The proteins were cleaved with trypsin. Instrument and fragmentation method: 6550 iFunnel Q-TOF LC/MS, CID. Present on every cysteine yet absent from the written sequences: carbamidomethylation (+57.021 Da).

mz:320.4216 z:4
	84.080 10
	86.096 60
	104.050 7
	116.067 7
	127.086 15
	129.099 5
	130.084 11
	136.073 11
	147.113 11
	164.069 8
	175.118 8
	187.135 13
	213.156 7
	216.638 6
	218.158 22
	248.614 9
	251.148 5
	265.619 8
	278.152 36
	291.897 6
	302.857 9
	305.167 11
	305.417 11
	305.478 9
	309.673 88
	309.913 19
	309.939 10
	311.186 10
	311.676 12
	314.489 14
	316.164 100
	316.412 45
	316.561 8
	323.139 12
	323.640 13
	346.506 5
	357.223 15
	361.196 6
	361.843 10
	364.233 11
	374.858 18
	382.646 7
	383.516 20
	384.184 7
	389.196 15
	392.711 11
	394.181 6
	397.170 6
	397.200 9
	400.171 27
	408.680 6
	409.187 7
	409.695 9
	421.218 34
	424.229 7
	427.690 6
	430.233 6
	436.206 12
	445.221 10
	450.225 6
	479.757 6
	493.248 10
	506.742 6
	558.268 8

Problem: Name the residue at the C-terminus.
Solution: It is lysine (K).

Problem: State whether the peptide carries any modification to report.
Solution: Modified: yes (carbamylation on K5).

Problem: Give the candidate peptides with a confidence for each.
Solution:
#1 IHIVK[Carbamyl]DHDMK (confidence 0.85)
#2 another sequence or form (confidence 0.15)

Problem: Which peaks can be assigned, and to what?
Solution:
316.16,parent-NH3 4+
86.10,imm(L/I)
316.41,parent-NH3 4+ M+1
278.15,y_2
400.17,y_6-NH3 2+
389.20,y_9 3+
323.14,y_5 2+
147.11,y_1
364.23,b_3
84.08,imm(K-NH3)
265.62,y_4 2+
558.27,b_9-NH3 2+
104.05,imm(M)
408.68,y_6 2+
251.15,b_2

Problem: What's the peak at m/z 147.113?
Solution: Ion: y_1. m/z: 147.113. Corresponds to the last residue (K), charge 1+.

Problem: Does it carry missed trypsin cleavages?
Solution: No.

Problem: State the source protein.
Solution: UspA domain-containing protein (L484_022222, W9R8A6, Morus notabilis), residues 131 to 140 (other genes whose proteins hold it: 2).

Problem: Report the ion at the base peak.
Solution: m/z 316.164 = parent-NH3 4+; the whole peptide after loss of ammonia.